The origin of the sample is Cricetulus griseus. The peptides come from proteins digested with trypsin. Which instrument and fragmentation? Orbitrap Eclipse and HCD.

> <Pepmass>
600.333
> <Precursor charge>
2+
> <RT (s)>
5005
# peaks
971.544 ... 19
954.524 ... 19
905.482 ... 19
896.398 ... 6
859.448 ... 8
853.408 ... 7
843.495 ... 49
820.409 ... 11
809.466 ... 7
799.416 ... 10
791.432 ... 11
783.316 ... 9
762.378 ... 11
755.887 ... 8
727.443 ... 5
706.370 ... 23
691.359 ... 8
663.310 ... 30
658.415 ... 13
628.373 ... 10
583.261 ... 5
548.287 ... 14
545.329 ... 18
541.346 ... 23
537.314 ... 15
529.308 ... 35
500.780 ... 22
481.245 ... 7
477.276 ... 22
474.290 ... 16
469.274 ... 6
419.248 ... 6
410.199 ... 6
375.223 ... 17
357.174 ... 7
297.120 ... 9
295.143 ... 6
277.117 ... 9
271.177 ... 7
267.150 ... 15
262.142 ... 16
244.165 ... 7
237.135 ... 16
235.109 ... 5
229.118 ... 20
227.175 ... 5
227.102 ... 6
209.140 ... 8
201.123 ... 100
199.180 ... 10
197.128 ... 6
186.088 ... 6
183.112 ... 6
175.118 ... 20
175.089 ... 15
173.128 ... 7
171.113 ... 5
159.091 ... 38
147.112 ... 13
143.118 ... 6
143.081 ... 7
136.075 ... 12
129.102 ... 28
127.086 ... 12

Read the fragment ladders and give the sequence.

Taking the precursor at m/z 600.333 with its charge of 2+, we get a neutral mass of 1198.651 Da.

The y series is read from the C-terminus and starts from water plus a proton (19.018):
y1 147.112: +128.094 = K
y2 262.142: +115.030 = D
y3 375.223: +113.081 = L/I
y4 474.290: +99.067 = V
y5 545.329: +71.039 = A
y6 658.415: +113.086 = L/I
y8 843.495: +185.080 = possibly A + N, or G + Q
y9 971.544: +128.049 = Q
Last y ion to whole peptide (MH+): 228.11 = possibly D + L/I, or E + V

Start at 1.007 (a proton) and follow the b series from the N-terminus:
b2 229.118: +228.111 = possibly D + L/I, or E + V, or M + P
b3 357.174: +128.056 = Q

Combined: <gap 228.111>Q<gap 185.080>LAVLDK. These steps give only the mass of each gap. Read L as L or I.

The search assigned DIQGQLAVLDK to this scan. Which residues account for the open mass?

The gap of 228.111 is DI, calculated 228.111.
The gap of 185.080 is GQ, calculated 185.080.
Its calculated mass is 1198.656 Da, and the precursor gives 1198.651.

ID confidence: 95%
Peak labels: a2 201.123, y8 843.495, y1-H2O 129.102, y9-H2O++ 477.276, b2 229.118, y9-NH3 954.524, y9 971.544, y5 545.329, y3 375.223, y4 474.290, y2 262.142, y1 147.112, y6 658.415, b3 357.174